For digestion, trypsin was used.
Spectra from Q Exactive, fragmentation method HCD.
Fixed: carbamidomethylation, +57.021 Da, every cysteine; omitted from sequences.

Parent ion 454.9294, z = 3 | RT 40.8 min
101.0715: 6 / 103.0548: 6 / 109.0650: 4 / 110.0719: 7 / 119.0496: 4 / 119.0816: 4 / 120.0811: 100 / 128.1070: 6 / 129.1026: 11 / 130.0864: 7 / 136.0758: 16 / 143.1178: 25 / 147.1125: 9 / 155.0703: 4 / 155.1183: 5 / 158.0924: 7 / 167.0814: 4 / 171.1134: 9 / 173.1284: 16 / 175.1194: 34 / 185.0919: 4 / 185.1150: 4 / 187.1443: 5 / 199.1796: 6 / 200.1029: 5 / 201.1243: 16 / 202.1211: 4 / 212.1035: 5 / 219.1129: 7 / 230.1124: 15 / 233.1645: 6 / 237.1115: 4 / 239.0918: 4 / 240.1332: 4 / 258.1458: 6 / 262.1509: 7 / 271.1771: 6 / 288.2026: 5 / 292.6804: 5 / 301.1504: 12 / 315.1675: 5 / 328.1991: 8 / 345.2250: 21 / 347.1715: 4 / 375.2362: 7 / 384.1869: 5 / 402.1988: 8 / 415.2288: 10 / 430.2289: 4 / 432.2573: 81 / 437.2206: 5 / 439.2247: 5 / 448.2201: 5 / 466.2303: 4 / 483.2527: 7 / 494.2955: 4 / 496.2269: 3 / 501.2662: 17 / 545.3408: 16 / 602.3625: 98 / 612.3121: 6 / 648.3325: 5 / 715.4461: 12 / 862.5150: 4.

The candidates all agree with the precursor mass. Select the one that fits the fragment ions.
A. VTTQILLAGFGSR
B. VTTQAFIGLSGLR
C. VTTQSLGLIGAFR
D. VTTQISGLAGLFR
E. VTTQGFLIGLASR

B. Matched fragment ions of the b and y series: 4 for A, 12 for B, 3 for C, 3 for D and 4 for E.

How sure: almost certain
Fragment ions: {"175.1194": "y1", "288.2026": "y2", "345.2250": "y3", "432.2573": "y4", "545.3408": "y5", "602.3625": "y6", "715.4461": "y7", "862.5150": "y8", "201.1243": "b2", "430.2289": "b4", "501.2662": "b5", "648.3325": "b6", "158.0924": "y1-NH3", "271.1771": "y2-NH3", "328.1991": "y3-NH3", "415.2288": "y4-NH3", "292.6804": "y6-H2O 2+", "483.2527": "b5-H2O", "173.1284": "a2", "143.1178": "int IG-CO", "171.1134": "int IG", "200.1029": "int QA", "212.1035": "int TQ-H2O", "219.1129": "int AF", "230.1124": "int TQ", "240.1332": "int GLS-H2O", "258.1458": "int GLS", "301.1504": "int TQA", "315.1675": "int GLSG", "347.1715": "int QAF", "402.1988": "int TTQA", "448.2201": "int TQAF", "101.0715": "imm(Q)", "120.0811": "imm(F)"}